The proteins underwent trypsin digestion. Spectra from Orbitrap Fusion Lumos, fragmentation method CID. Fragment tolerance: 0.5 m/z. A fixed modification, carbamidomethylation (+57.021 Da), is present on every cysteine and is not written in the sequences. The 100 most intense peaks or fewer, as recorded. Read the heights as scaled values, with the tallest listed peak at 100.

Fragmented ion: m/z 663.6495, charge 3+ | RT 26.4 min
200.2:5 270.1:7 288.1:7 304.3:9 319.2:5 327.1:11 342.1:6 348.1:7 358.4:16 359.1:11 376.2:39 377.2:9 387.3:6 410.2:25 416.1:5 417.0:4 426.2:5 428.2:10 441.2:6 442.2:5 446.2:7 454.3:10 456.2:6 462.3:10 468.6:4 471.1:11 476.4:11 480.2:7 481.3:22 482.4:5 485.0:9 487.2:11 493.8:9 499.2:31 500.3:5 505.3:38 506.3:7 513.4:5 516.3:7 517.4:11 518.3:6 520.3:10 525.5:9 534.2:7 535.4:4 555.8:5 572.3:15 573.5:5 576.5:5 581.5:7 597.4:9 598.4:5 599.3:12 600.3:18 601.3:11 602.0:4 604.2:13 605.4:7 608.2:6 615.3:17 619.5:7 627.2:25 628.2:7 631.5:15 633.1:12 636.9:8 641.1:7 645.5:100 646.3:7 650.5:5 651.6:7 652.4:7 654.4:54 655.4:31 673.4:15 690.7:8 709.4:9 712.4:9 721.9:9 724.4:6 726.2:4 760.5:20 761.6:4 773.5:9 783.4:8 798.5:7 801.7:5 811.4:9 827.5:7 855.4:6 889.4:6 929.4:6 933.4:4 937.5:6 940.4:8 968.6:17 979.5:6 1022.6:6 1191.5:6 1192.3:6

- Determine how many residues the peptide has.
  19 residues long.

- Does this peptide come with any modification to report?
  Yes. To be listed: oxidation on M12.

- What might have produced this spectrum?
  LSNHCGGIEGGM(ox)STGQVLR
Est. probability: 0.98

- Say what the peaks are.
  * 760.5 = y7
* 968.6 = b9
* 615.3 = b12 2+
* 572.3 = y5
* 673.4 = y6
* 454.3 = y8 2+
* 485.0 = b9 2+
* 709.4 = b14 2+ or b7-NH3
* 387.3 = y3
* 573.5 = y5 iso1
* 513.4 = b10 2+
* 761.6 = y7 iso1

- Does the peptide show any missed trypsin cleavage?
  No, none.

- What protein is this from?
  Chorismate synthase (aroC, U1FFX5), residues 297 to 315.